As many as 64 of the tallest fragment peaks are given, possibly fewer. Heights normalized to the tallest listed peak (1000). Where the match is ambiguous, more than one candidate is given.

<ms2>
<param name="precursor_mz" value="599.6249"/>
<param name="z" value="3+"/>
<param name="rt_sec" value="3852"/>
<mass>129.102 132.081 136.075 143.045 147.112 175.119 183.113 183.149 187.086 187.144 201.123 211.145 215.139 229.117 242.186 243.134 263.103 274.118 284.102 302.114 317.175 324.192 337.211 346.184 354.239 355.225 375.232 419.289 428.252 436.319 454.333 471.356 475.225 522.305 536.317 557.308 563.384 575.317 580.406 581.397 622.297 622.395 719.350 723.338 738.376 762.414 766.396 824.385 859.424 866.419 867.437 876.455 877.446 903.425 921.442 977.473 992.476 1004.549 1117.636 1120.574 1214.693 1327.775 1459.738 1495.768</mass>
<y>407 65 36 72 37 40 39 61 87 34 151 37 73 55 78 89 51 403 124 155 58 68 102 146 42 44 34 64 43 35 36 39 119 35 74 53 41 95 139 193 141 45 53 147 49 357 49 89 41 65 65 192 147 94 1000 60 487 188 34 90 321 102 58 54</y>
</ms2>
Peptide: DWFDIKAPTTFE(+57.02)NR (prob. 30%)
Interpreted peaks:
ion	m/z
y1	175.12
y3	475.23
y4	622.30
y5	723.34
y6	824.39
y7	921.44
y8	992.48
y9	1120.57
y12	1495.77
b2	302.11
y7-H2O	903.43
b2-H2O	284.10
a2	274.12
int. DIKA	428.25

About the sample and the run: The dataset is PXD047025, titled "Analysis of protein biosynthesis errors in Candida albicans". The sample under study is from Candida albicans. Experimental condition: strain: T0; genotype: wild type; material: cells; medium: YPD; time: exponential phase (OD 1.0-1.5). Proteins were subjected to digestion with trypsin. The experiment used Q Exactive as its mass spectrometer.